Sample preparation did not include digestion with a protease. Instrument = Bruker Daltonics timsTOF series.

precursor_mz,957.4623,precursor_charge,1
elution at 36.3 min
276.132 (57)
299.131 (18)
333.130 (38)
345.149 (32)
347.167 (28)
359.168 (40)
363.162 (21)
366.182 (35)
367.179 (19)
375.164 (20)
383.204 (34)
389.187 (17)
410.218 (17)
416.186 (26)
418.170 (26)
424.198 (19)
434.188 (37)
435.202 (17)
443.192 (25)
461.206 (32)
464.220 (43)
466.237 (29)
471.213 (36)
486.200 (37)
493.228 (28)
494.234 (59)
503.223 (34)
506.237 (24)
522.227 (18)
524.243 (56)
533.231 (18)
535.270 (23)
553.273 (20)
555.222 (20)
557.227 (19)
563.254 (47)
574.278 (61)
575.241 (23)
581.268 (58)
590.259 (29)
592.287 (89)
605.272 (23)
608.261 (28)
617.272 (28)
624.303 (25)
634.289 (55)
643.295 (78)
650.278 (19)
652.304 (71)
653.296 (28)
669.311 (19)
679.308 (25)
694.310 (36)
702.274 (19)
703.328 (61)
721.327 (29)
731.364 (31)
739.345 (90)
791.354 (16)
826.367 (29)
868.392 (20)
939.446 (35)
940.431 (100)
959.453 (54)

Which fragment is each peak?
345.149 (internal FQS-H2O) | 347.167 (internal AFQ) | 363.162 (internal FQS) | 366.182 (b3) | 367.179 (b3+i) | 464.220 (y5) | 466.237 (a4) | 494.234 (b4) | 553.273 (a5) | 563.254 (b5-H2O) | 574.278 (y6-H2O) | 581.268 (b5) | 592.287 (y6) | 624.303 (a6) | 634.289 (b6-H2O) | 652.304 (b6) | 653.296 (b6+i) | 721.327 (b7-H2O) | 739.345 (b7) | 826.367 (b8) | 939.446 (prec-H2O) | 940.431 (prec-NH3)

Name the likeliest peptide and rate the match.
FAFQSASSL (prob. 0.99)

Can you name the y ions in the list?
y5 and y6.

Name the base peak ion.
Assignment for m/z 940.431: prec-NH3, i.e. the whole peptide after loss of ammonia.